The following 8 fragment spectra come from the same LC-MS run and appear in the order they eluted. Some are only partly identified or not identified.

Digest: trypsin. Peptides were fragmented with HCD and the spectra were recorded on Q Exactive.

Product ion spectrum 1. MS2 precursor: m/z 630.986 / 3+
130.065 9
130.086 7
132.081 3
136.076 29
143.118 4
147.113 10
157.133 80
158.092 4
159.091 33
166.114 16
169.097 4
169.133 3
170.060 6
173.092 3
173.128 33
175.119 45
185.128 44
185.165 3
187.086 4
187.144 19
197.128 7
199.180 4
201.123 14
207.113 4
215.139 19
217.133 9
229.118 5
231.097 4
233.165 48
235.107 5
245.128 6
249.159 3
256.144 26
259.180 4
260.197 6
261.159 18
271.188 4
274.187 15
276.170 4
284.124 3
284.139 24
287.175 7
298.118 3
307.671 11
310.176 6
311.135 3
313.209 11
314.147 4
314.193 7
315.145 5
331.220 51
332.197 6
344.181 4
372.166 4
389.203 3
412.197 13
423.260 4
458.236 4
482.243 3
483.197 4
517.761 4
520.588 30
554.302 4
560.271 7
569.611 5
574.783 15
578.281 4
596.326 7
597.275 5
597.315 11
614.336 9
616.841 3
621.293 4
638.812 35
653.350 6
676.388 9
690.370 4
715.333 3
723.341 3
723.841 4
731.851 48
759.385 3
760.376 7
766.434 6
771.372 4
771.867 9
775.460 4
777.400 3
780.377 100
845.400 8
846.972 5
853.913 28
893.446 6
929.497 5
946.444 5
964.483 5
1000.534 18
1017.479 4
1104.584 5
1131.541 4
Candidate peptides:
1) AIFPWQNAWYPADRR [99%]
Intensity explained: 71%
Annotation: 175.119 y1, 331.220 y2, 166.114 y2^2, 614.336 y5, 307.671 y5^2, 777.400 y6, 389.203 y6^2, 482.243 y7^2, 517.761 y8^2, 574.783 y9^2, 638.812 y10^2, 731.851 y11^2, 780.377 y12^2, 520.588 y12^3, 853.913 y13^2, 569.611 y13^3, 185.128 b2, 332.197 b3, 158.092 y1-NH3, 313.209 y2-H2O, 596.326 y5-H2O, 759.385 y6-H2O, 760.376 y6-NH3, 946.444 y7-NH3, 1131.541 y9-NH3, 723.341 y11-NH3^2, 771.372 y12-H2O^2, 771.867 y12-NH3^2, 845.400 y13-NH3^2, 597.315 b5-H2O, 157.133 a2, 169.097 int PA, 217.133 int FP-CO, 233.165 int IF-CO, 245.128 int FP, 256.144 int PW-CO, 261.159 int IF, 284.124 int PAD, 284.139 int PW, 314.147 int QNA, 315.145 int WQ, 372.166 int NAW, 412.197 int PWQ, 597.275 int PWQNA, 136.076 imm. Y, 159.091 imm. W, 723.841 y11-NH3^2 isotope

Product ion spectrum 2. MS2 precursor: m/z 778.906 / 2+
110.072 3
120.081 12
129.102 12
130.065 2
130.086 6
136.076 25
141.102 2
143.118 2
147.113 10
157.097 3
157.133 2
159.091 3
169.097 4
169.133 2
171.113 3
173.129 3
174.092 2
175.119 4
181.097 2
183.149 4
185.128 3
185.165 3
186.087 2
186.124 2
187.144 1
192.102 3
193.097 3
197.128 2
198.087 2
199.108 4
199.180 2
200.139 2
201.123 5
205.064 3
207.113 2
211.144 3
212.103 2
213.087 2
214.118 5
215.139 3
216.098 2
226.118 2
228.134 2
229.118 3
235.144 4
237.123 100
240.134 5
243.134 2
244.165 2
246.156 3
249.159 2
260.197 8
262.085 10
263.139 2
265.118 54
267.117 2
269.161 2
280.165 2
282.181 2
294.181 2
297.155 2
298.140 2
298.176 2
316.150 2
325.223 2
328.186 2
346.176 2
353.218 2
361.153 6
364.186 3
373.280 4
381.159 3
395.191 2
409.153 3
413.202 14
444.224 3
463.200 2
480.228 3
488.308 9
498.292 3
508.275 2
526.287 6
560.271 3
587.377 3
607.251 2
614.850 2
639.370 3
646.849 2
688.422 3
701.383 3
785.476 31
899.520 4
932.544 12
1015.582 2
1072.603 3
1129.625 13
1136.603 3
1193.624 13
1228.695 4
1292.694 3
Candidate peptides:
1) TYVGGM[Oxidation]FPTVDILK [99%]
Intensity explained: 78%
Annotation: 147.113 y1, 260.197 y2, 373.280 y3, 488.308 y4, 587.377 y5, 688.422 y6, 785.476 y7, 932.544 y8, 1136.603 y10, 1193.624 y11, 1292.694 y12, 646.849 y12^2, 265.118 b2, 364.186 b3, 129.102 y1-H2O, 130.086 y1-NH3, 1015.582 y9-CH4SO, 1072.603 y10-CH4SO, 1129.625 y11-CH4SO, 1228.695 y12-CH4SO, 614.850 y12-CH4SO^2, 346.176 b3-H2O, 607.251 b6-H2O, 237.123 a2, 157.097 int VG, 171.113 int PT-CO, 173.129 int TV-CO, 181.097 int PT-H2O, 199.108 int PT, 201.123 int TV, 205.064 int GM[Oxidation], 214.118 int VGG, 229.118 int DI, 235.144 int YV-CO, 262.085 int GGM[Oxidation], 263.139 int YV, 280.165 int PTV-H2O, 298.140 int TVD-H2O, 298.176 int PTV, 316.150 int TVD, 328.186 int VDI, 361.153 int VGGM[Oxidation], 409.153 int GGM[Oxidation]F, 413.202 int PTVD, 526.287 int PTVDI, 639.370 int PTVDIL, 120.081 imm. F, 136.076 imm. Y

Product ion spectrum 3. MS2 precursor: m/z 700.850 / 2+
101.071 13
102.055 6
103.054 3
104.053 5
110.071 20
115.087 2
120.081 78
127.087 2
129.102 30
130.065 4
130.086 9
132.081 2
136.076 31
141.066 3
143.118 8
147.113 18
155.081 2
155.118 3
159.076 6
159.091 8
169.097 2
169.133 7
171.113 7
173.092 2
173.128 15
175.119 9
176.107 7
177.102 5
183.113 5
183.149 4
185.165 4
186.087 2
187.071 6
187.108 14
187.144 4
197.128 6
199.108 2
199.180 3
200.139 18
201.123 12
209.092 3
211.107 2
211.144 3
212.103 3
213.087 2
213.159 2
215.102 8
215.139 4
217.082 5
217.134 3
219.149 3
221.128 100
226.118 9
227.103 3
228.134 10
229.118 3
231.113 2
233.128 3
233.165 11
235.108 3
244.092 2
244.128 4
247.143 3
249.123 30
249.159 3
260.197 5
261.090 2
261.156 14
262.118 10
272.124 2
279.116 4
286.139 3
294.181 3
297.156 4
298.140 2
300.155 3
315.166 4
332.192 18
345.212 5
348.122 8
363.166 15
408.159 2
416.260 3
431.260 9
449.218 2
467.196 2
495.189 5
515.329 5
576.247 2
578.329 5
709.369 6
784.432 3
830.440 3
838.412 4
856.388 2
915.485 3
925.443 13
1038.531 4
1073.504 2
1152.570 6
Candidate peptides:
1) TFNLSEMFVANK [99%]
Intensity explained: 63%
Annotation: 147.113 y1, 261.156 y2, 332.192 y3, 431.260 y4, 578.329 y5, 709.369 y6, 838.412 y7, 925.443 y8, 1038.531 y9, 1152.570 y10, 249.123 b2, 363.166 b3, 129.102 y1-H2O, 130.086 y1-NH3, 244.128 y2-NH3, 315.166 y3-NH3, 231.113 b2-H2O, 221.128 a2, 143.118 int VA-CO, 171.113 int VA, 173.128 int LS-CO, 183.113 int LS-H2O, 186.087 int AN, 200.139 int NL-CO, 201.123 int LS, 217.082 int SE, 219.149 int FV-CO, 228.134 int NL, 247.143 int FV, 261.090 int EM, 262.118 int FN, 279.116 int MF, 348.122 int SEM, 408.159 int EMF, 449.218 int MFVA, 495.189 int SEMF, 102.055 imm. E, 104.053 imm. M, 120.081 imm. F

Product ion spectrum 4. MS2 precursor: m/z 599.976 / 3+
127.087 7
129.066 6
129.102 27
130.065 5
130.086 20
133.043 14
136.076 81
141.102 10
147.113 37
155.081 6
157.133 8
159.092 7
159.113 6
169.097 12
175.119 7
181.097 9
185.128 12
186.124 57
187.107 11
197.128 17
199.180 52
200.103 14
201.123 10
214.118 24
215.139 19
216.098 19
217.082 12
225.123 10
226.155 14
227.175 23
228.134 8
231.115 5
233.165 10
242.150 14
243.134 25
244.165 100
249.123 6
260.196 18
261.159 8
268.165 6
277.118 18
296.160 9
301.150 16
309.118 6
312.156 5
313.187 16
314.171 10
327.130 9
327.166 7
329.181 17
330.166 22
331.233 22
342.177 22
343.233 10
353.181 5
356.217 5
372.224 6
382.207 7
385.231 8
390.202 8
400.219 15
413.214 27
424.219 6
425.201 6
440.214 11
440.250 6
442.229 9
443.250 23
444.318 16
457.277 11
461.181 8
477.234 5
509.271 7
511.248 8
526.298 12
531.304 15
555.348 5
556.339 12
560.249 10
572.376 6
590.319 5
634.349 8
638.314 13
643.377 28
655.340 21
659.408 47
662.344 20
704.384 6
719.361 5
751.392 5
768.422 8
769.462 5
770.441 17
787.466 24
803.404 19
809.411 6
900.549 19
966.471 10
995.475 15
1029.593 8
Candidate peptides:
1) RFVQMFADVVMMVPK [90%]
Intensity explained: 19%
Annotation: 147.113 y1, 244.165 y2, 343.233 y3, 704.384 y6, 531.304 b4, 662.344 b5, 809.411 b6, 995.475 b8, 129.102 y1-H2O, 130.086 y1-NH3, 226.155 y2-H2O, 385.231 b3-H2O, 634.349 a5
Probably mixed in: NVQALEIELQSQLALK [z=3] - 214.118 b2, 260.196 y2, 331.233 y3, 342.177 b3, 413.214 b4, 444.318 y4, 526.298 b5, 572.376 y5, 655.340 b6, 659.408 y6, 768.422 b7, 787.466 y7, 900.549 y8, 1029.593 y9

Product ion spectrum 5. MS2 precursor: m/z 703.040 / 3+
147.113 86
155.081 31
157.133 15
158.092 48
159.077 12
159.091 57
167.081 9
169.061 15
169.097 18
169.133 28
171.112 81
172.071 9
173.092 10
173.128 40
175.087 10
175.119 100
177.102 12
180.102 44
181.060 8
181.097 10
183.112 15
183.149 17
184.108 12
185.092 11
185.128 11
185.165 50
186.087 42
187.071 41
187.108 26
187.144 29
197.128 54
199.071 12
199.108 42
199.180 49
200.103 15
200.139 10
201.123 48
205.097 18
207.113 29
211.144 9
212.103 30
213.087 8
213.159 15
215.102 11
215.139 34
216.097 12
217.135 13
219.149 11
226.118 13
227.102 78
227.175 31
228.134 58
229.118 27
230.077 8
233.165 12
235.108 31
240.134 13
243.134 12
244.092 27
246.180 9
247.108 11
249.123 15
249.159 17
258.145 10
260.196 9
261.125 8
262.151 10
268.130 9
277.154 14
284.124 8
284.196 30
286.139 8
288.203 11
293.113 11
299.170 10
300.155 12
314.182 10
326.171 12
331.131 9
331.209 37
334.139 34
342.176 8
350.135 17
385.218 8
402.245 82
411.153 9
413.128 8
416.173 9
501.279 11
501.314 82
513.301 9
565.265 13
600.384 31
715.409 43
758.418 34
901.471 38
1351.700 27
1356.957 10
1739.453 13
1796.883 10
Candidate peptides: no reliable match

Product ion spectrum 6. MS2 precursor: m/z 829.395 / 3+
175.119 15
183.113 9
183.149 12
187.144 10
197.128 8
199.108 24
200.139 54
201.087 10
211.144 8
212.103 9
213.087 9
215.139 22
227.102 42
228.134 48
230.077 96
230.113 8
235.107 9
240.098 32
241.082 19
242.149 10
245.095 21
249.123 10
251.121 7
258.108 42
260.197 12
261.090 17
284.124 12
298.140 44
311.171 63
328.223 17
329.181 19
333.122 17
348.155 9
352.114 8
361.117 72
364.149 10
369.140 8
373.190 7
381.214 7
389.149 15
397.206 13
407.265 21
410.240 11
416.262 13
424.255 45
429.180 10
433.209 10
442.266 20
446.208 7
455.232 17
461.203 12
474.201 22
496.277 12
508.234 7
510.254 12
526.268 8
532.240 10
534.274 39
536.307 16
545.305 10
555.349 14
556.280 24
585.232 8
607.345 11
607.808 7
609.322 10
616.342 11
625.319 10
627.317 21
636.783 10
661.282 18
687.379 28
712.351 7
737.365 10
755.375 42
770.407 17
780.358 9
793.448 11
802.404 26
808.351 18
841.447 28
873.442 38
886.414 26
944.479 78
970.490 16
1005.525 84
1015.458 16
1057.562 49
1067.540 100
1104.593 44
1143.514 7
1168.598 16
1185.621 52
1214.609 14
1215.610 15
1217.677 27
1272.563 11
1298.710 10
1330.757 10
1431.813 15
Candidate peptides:
1) TPM[Oxidation]PIAQMEQEFPEAYAEFLK [99%]
Intensity explained: 29%
Annotation: 260.197 y2, 407.265 y3, 536.307 y4, 607.345 y5, 770.407 y6, 841.447 y7, 970.490 y8, 1067.540 y9, 534.274 y9^2, 1214.609 y10, 607.808 y10^2, 199.108 b2, 556.280 b5, 627.317 b6, 755.375 b7, 886.414 b8, 1015.458 b9, 1143.514 b10, 1272.563 b11, 737.365 b7-H2O, 298.140 int PEA, 348.155 int AEF, 364.149 int EAY, 389.149 int QME, 410.240 int PIAQ, 455.232 int PM[Oxidation]PI, 461.203 int PEAY, 526.268 int PM[Oxidation]PIA, 532.240 int PEAYA, 661.282 int PEAYAE, 1215.610 y10 isotope

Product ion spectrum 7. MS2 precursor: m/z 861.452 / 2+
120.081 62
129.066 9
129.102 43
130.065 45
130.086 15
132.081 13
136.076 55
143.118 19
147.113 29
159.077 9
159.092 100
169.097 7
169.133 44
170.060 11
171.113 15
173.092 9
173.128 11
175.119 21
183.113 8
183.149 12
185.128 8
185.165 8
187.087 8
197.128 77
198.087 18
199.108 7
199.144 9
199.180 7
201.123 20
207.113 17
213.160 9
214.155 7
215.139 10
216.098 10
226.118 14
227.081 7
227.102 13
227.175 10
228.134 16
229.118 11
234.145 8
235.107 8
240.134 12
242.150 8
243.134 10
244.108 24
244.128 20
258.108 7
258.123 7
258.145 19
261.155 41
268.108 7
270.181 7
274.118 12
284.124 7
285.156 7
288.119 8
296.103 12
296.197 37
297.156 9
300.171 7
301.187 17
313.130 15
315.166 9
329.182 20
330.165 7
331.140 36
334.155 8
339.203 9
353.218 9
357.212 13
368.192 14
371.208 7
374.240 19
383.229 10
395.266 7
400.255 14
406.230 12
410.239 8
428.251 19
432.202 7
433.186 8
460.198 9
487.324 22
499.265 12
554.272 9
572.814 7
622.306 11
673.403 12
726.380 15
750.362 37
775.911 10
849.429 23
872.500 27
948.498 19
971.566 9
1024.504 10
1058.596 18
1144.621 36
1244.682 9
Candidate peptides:
1) WGSFWSVGAAWLINK [90%]
Intensity explained: 33%
Annotation: 147.113 y1, 261.155 y2, 374.240 y3, 487.324 y4, 673.403 y5, 872.500 y8, 971.566 y9, 1058.596 y10, 1244.682 y11, 244.108 b2, 331.140 b3, 129.102 y1-H2O, 130.086 y1-NH3, 244.128 y2-NH3, 357.212 y3-NH3, 313.130 b3-H2O, 460.198 b4-H2O, 228.134 int VGA, 315.166 int SVGA, 371.208 int AWL, 120.081 imm. F, 159.092 imm. W

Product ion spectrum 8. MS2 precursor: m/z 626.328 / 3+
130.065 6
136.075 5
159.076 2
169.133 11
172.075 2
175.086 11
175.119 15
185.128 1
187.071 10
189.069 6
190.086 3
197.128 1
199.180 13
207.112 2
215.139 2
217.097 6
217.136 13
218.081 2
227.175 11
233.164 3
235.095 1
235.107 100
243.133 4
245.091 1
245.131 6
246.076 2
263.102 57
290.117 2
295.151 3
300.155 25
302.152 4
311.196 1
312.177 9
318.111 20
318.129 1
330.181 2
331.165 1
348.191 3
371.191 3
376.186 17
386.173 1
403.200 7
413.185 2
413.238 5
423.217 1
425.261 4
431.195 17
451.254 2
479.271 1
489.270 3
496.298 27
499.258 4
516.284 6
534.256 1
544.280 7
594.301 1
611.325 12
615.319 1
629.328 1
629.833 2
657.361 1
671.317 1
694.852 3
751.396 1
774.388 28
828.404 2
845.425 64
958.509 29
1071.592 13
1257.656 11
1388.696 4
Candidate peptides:
1) DFILMGELIAYDALHR [99%]
Intensity explained: 85%
Annotation: 175.119 y1, 312.177 y2, 425.261 y3, 496.298 y4, 611.325 y5, 774.388 y6, 845.425 y7, 423.217 y7^2, 958.509 y8, 1071.592 y9, 1257.656 y11, 629.328 y11^2, 1388.696 y12, 694.852 y12^2, 751.396 y13^2, 263.102 b2, 376.186 b3, 489.270 b4, 295.151 y2-NH3, 479.271 y4-NH3, 594.301 y5-NH3, 828.404 y7-NH3, 245.091 b2-H2O, 235.107 a2, 348.191 a3, 159.076 int GE-CO, 185.128 int IA, 187.071 int GE, 189.069 int MG, 199.180 int IL-CO, 215.139 int EL-CO, 217.136 int LM-CO, 227.175 int IL, 243.133 int EL, 245.131 int LM, 300.155 int GEL, 302.152 int LMG, 318.111 int MGE, 413.238 int GELI, 431.195 int LMGE, 136.075 imm. Y